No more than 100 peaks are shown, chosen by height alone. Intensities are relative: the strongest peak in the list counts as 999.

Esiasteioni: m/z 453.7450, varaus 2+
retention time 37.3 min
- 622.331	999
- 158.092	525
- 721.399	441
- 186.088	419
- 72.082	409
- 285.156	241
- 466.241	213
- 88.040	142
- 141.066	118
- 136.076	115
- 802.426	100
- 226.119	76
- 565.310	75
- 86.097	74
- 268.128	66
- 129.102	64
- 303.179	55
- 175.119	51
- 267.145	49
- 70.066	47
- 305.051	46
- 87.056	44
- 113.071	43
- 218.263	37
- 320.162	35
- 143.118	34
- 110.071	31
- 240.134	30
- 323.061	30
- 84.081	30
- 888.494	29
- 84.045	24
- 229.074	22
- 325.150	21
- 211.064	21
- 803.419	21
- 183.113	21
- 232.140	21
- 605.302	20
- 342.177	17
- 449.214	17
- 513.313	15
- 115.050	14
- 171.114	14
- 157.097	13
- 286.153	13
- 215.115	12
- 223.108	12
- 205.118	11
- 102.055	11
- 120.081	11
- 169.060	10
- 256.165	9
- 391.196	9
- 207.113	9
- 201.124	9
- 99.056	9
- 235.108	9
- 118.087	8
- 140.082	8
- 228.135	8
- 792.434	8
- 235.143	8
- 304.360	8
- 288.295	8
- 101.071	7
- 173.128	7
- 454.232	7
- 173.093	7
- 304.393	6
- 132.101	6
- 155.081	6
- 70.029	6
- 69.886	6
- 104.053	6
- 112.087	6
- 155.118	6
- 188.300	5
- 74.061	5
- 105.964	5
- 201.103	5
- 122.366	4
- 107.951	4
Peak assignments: 175.119 = y1 +R, 232.140 = y2 +G, 303.179 = y3 +A, 466.241 = y4 +Y, 565.310 = y5 +V, 622.331 = y6 +G, 721.399 = y7 +V, 792.434 = y8 +A, 186.088 = b2 +NA, 285.156 = b3 +V, 342.177 = b4 +G, 215.115 = y2-NH3, 286.153 = y3-NH3, 449.214 = y4-NH3, 605.302 = y6-NH3, 169.060 = b2-NH3, 267.145 = b3-H2O, 268.128 = b3-NH3, 325.150 = b4-NH3, 87.056 = a1, 158.092 = a2, 129.102 = VG-CO internal, 143.118 = AV-CO internal, 157.097 = VG internal, 171.114 = AV internal, 207.113 = YA-CO internal, 228.135 = AVG internal, 235.108 = YA internal, 256.165 = VGV internal, 320.162 = GVY internal, 391.196 = GVYA internal, 72.082 = Imm-V, 112.087 = Imm-R-NH3, 136.076 = Imm-Y
Candidates, best first:
* NAVGVYAGR (very strong)
Chemical formula: C39H63N13O12
Theoretical neutral mass: 905.4719 Da
Intensity explained: 78%
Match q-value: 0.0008
Source protein: Melanoma-associated antigen C2 (MAGEC2, Q9UBF1)
Protein positions: 254-262

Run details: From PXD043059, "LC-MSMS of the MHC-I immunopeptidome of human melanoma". Sample species: Homo sapiens. Measurement was carried out with no protease digestion. The data come from orbitrap.